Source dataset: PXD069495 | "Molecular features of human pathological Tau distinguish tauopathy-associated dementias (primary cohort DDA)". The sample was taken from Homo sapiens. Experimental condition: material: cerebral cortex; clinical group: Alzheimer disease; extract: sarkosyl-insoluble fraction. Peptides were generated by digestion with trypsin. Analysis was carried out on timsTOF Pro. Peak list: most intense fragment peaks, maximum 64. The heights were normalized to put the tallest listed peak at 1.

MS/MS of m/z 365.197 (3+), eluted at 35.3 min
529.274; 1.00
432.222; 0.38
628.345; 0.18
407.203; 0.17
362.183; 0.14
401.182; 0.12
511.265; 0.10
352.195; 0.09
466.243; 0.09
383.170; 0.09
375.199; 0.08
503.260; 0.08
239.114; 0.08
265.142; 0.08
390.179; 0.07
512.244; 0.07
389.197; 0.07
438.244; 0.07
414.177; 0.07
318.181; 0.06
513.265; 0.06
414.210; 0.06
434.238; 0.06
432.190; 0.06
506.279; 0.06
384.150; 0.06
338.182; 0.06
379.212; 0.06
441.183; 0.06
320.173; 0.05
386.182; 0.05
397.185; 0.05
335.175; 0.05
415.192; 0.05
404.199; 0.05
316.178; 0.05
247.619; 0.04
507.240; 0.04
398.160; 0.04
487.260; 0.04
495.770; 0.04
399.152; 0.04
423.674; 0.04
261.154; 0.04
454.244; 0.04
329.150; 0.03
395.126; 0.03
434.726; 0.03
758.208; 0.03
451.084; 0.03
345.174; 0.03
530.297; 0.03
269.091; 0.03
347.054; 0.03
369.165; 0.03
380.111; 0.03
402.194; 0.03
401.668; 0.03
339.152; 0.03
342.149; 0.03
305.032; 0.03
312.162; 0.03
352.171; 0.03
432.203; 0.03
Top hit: NITHVPGGGNK (99%)
PTMs: none | Molecular formula: C46H76N16O15 | Bond coverage: 6 of 10 | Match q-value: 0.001 | Specificity: one end was not made by the enzyme
Fragment ions: internal-TH (239.11), y_2 (261.15), y_6^2 (265.14), b_3-NH3 (312.16), y_3 (318.18), internal-THV-H2O (320.17), internal-THV (338.18), y_4 (375.20), internal-PGGGN (383.17), y_5-NH3 (415.19), y_5 (432.22), b_4 (466.24), y_6-NH3 (512.24), y_6 (529.27), y_7 (628.35)